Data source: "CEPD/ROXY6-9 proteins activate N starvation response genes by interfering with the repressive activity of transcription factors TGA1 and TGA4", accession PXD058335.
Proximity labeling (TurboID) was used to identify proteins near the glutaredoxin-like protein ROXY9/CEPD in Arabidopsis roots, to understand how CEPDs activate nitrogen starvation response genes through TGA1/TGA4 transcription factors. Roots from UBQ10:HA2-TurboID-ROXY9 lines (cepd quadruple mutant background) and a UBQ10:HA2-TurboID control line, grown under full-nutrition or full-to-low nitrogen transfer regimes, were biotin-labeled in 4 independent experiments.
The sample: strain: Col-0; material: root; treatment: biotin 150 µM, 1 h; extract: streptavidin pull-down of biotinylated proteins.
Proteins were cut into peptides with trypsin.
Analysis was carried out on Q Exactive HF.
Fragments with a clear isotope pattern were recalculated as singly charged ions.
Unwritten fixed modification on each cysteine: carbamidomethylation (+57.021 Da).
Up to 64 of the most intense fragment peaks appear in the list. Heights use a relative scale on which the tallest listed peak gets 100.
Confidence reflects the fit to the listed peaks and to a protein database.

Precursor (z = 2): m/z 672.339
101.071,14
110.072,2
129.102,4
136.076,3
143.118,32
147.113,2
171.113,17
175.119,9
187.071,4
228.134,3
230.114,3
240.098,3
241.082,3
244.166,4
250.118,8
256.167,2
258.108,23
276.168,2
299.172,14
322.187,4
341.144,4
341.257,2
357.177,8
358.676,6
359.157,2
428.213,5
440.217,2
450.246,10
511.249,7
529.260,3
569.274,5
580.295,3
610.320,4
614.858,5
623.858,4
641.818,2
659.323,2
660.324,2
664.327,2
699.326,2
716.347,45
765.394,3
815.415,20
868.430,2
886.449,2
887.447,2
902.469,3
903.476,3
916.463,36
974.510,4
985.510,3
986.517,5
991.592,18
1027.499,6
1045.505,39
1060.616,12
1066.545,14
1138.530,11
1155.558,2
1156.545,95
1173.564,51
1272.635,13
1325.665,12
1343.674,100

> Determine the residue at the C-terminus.
That is arginine (R).

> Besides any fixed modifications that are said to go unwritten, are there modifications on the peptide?
No, none to report.

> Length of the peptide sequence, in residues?
11 residues.

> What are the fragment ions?
101.071: immonium Q
110.072: immonium H
143.118: a2
171.113: b2
175.119: y1
228.134: internal VQ
230.114: internal QE-CO
240.098: internal QE-H2O
258.108: internal QE
299.172: b3
322.187: y2
341.144: internal QET-H2O
357.177: internal VQE
358.676: y5++
359.157: internal QET
428.213: b4
450.246: y3
511.249: b5-H2O
529.260: b5
610.320: b6-H2O
699.326: y5-NH3
716.347: y5
765.394: b7
815.415: y6
916.463: y7
1027.499: y8-H2O
1045.505: y8
1155.558: y9-H2O
1156.545: y9-NH3
1173.564: y9
1272.635: y10
1343.674: parent

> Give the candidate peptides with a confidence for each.
AVQETVHEQFR (0.99)

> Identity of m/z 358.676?
The ion y5++ accounts for m/z 358.676: the last 5 residues (HEQFR), charge 2+.